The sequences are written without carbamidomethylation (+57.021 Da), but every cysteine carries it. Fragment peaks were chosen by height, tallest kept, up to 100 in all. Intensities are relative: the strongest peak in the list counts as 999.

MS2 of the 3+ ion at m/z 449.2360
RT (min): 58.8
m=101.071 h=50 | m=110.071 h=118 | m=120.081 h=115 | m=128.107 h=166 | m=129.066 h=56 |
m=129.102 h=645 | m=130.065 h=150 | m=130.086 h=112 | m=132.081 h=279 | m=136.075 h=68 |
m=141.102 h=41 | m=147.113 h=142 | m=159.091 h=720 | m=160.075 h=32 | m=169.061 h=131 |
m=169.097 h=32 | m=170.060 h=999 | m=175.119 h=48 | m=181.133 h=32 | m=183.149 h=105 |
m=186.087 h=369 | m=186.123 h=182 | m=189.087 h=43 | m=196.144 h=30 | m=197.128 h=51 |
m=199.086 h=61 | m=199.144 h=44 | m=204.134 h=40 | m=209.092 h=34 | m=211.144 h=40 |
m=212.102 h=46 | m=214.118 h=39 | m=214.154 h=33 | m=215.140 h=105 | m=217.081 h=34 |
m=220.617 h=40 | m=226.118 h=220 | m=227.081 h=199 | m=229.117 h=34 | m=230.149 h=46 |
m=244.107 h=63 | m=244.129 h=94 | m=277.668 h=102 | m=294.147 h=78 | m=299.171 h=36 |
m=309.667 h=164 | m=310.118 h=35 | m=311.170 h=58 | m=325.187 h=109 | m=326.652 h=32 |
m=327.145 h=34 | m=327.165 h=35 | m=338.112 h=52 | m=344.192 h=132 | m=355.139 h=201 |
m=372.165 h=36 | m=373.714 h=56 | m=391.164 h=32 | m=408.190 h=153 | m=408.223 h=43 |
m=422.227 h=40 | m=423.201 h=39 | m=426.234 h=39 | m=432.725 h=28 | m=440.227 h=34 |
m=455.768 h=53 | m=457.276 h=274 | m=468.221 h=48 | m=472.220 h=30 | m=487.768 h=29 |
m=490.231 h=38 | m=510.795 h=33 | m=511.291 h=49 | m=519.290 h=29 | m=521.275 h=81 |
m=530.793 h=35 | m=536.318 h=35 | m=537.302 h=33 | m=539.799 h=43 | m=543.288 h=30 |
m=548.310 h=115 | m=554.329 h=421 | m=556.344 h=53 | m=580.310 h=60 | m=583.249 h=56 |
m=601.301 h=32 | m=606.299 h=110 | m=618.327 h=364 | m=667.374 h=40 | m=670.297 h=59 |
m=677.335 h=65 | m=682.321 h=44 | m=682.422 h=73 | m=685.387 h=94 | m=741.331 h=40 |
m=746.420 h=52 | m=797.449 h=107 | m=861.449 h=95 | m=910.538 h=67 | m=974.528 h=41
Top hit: none found

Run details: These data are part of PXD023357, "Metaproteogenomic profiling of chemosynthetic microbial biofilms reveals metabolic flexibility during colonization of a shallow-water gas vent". The sample: organism: microbial mat metagenome (Epsilon- and Gammaproteobacteria); material: filamentous microbial biofilm; setting: shallow-water marine gas vent, about 3 m depth; extract: total protein, Laemmli buffer and urea, in-gel trypsin digest; method: label-free nanoLC-MS/MS, C18, Q Exactive HF, data-dependent acquisition. The digesting enzyme was trypsin.